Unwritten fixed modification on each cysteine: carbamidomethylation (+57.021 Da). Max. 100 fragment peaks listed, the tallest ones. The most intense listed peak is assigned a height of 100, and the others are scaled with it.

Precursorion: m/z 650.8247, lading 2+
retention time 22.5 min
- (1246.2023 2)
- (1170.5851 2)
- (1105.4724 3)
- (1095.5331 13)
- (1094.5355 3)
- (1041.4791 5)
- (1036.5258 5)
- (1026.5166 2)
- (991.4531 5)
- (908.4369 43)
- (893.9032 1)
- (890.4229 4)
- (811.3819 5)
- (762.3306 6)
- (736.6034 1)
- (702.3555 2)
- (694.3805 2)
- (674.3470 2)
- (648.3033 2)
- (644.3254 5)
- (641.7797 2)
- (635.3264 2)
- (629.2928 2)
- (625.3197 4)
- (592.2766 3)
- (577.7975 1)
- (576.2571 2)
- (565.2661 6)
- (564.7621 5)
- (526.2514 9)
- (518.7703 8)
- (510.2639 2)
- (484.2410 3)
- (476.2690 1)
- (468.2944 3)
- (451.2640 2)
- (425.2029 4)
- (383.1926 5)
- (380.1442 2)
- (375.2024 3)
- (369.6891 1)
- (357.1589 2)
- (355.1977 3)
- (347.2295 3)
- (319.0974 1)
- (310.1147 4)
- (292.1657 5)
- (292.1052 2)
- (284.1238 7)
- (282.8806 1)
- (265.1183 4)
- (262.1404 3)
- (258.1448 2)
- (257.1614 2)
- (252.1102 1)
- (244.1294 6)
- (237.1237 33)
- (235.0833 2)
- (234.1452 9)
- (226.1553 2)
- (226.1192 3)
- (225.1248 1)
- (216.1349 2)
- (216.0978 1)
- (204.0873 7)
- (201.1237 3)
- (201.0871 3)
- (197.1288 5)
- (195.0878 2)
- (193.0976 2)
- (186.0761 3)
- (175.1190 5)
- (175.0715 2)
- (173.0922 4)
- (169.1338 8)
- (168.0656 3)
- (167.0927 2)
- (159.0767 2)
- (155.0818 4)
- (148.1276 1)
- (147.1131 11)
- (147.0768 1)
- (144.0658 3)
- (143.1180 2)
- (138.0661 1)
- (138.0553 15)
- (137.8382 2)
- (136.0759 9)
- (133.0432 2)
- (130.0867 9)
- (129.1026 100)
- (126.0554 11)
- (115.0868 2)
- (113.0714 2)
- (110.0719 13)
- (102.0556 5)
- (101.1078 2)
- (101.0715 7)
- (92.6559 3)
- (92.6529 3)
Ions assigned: y(1) = 147.1131, y(2) = 262.1404, y(3) = 425.2029, y(4) = 526.2514, y(5) = 625.3197, y(7) = 811.3819, y(8) = 908.4369, y(9) = 1036.5258, y(9)(2+) = 518.7703, b(2) = 265.1183, y(1)-18 = 129.1026, y(1)-17 = 130.0867, y(2)-18 = 244.1294, y(8)-18 = 890.4229, b(3)-18 = 375.2024, a(2) = 237.1237, int PGE = 284.1238, int TYD = 380.1442, int PGEV = 383.1926, int PGEVT = 484.2410, imm K = 101.1078, imm E = 102.0556, imm Y = 136.0759
Match: TYKPGEVTYDK - 0.99
Mods: none; Theoretical neutral mass: 1299.6347 Da; Error: +0.1 ppm; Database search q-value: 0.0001; Protein match: Fc gamma binding protein (FCGBP, A0A671TVG4); Residues: 1532-1542; Taxon: Sparus aurata

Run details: In terms of species, the sample is from Sparus aurata. Sample details: material: skin mucus; treatment: hypoxia. The protein sample was treated with trypsin for digestion. Instrument: Q Exactive.